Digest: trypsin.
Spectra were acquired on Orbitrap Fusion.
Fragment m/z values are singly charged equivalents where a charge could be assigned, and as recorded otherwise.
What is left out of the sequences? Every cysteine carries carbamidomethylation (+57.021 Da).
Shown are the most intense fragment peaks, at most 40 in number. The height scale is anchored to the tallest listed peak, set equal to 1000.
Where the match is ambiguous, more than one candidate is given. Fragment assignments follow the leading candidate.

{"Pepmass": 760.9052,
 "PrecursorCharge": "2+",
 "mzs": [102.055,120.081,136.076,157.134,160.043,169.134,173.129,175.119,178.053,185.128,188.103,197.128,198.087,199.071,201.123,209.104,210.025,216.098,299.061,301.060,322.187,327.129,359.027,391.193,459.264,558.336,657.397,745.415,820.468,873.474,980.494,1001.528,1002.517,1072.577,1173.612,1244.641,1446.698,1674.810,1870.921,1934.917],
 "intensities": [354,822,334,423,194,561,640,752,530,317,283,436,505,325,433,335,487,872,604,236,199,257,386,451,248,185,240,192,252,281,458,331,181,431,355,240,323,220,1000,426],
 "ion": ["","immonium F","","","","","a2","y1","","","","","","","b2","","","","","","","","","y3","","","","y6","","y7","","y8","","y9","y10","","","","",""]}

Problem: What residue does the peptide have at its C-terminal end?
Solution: It is arginine (R).

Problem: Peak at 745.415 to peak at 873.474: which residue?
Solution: The observed gap, 128.059, agrees with the residue mass of glutamine (Q), 128.059.

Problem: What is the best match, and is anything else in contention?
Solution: {"SLFTAQQQLITDR": "99%"}

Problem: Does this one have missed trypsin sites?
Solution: No missed cleavages.

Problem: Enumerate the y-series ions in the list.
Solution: y1, y3, y6, y7, y8, y9 and y10.

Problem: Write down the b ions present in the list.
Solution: b2.